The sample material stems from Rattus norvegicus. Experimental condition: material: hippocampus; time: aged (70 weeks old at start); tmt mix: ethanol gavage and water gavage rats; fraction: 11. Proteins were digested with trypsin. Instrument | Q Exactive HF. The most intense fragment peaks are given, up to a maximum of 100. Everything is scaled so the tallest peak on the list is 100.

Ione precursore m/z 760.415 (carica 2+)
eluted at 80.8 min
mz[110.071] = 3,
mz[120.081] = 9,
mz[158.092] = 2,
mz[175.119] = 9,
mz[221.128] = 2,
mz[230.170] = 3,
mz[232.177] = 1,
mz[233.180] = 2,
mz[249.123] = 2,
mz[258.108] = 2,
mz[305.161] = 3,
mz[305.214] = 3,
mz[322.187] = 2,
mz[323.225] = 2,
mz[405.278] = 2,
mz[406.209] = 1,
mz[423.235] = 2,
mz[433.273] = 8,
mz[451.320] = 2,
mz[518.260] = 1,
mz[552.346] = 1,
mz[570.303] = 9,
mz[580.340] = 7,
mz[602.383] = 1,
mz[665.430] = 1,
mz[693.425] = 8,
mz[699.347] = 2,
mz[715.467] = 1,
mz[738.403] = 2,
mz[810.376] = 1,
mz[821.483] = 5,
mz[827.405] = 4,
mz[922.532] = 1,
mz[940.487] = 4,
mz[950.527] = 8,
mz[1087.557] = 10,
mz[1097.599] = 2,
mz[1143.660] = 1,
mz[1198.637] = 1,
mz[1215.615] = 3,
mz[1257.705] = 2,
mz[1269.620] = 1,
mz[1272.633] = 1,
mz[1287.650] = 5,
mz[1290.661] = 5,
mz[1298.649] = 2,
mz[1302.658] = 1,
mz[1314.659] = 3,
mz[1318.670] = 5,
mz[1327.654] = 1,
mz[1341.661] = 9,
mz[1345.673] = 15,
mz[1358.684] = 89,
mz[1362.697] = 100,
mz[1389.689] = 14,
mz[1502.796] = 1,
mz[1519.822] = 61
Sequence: [TMTpro]-QFIQEFTFR
Match confidence: 99%
Other candidates: none in contention
Modified residues: a TMTpro tag on the N-terminus; Calculated monoisotopic mass: 1518.8156 Da; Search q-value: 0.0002; Protein's organism: Rattus norvegicus; Order not fixed by the main ion series: none
Annotation:
- y1, 175.119
- y2, 322.187
- y3, 423.235
- y4, 570.303
- y5, 699.347
- y6, 827.405
- y7, 940.487
- y8, 1087.557
- b1, 433.273
- b2, 580.340
- b3, 693.425
- b4, 821.483
- b5, 950.527
- b6, 1097.599
- b7, 1198.637
- y1-17, 158.092
- y2-17, 305.161
- y3-17, 406.209
- y6-17, 810.376
- a1, 405.278
- a2, 552.346
- a3, 665.430
- a5, 922.532
- p, 1519.822
- internal FIQE, 518.260
- immonium F, 120.081
- tag ion, 305.214